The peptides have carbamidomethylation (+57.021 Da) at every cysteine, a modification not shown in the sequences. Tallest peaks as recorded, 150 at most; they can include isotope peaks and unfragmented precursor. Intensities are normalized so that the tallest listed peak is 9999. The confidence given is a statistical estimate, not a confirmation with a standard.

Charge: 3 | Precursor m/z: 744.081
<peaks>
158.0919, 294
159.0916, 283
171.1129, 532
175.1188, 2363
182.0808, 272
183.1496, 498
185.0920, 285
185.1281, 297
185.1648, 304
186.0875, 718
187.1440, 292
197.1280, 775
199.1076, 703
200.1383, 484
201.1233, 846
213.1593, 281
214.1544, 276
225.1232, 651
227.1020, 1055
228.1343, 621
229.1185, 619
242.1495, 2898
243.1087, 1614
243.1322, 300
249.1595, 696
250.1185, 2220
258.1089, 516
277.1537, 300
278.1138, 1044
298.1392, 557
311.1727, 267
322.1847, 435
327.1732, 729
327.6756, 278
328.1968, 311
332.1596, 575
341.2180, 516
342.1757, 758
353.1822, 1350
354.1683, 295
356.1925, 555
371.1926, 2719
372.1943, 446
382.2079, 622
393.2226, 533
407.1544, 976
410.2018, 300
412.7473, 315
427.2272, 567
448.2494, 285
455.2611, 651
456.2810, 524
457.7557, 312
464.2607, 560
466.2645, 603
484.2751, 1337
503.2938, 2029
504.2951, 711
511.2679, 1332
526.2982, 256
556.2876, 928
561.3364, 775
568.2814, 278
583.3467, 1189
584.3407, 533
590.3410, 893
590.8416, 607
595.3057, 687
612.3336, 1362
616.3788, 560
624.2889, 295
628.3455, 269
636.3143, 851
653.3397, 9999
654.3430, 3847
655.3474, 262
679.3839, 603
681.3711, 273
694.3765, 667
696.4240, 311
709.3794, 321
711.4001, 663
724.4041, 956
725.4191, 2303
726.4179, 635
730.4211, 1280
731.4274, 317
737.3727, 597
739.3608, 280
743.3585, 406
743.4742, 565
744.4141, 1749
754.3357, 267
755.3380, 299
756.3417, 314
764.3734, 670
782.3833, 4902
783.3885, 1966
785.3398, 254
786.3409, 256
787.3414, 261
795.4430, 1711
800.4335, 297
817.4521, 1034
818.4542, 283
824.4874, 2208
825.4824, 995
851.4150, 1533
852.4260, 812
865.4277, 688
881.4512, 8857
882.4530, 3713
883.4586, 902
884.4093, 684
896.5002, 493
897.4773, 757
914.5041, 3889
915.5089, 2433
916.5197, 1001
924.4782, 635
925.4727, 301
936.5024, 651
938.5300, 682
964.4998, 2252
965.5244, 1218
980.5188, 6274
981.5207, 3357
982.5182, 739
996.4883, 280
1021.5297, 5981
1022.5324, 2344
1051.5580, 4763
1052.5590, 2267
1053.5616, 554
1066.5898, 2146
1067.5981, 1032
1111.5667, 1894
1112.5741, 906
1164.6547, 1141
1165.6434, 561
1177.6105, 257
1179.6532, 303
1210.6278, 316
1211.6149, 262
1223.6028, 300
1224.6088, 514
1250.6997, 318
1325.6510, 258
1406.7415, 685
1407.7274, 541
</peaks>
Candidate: LQEIQLVGGQLAVVEPYAFR, probability 99%
Calculated mass: 2229.2158 Da; Intensity explained: 57%; Backbone bonds with an ion: 17 of 19; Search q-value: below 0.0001; Protein: Leucine-rich repeat and immunoglobulin-like domain-containing nogo receptor-interacting protein 1 (Lingo1, Q9D1T0); Residues: 307-326; Species: Mus musculus; Measured neutral mass: 2229.221 Da
Matched peaks:
mz,ion
158.09,y(1)-NH3
171.11,int. AV
175.12,y(1)
185.13,int. LA
185.16,int. LV-CO
186.09,int. GQ
199.11,int. EP-CO
201.12,int. VE-CO
213.16,int. LV
214.15,a(2)
225.12,b(2)-NH3
227.10,int. EP
229.12,int. VE
242.15,b(2)
243.11,int. GGQ
243.13,int. EI
258.11,int. QE
322.18,y(2)
327.17,y(5)^2+
327.68,y(5)^2+ isotope
332.16,int. PYA
341.22,int. QLV
342.18,int. VGGQ
353.18,b(3)-H2O
354.17,b(3)-NH3
356.19,int. GGQL
371.19,b(3)
372.19,b(3) isotope
393.22,y(3)
456.28,a(4)
466.26,b(4)-H2O
484.28,b(4)
556.29,y(4)
584.34,a(5)
595.31,b(5)-NH3
612.33,b(5)
636.31,y(5)-NH3
653.34,y(5)
654.34,y(5) isotope
655.35,y(5) 2nd isotope
725.42,b(6)
726.42,b(6) isotope
764.37,y(6)-H2O
782.38,y(6)
783.39,y(6) isotope
824.49,b(7)
881.45,y(7)
882.45,y(7) isotope
883.46,y(7) 2nd isotope
938.53,b(9)
980.52,y(8)
981.52,y(8) isotope
982.52,y(8) 2nd isotope
1051.56,y(9)
1052.56,y(9) isotope
1053.56,y(9) 2nd isotope
1066.59,b(10)
1067.60,b(10) isotope
1250.70,b(12)
1406.74,y(13)

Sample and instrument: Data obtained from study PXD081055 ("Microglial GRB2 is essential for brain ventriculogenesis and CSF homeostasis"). The sample originates from Mus musculus. Experimental condition: material: whole brain; genotype: microglia-specific Grb2 knockout (Cx3cr1-Cre Grb2 fl/fl); health: hydrocephalus. The digest was prepared with trypsin. Setup: Q Exactive Plus, HCD.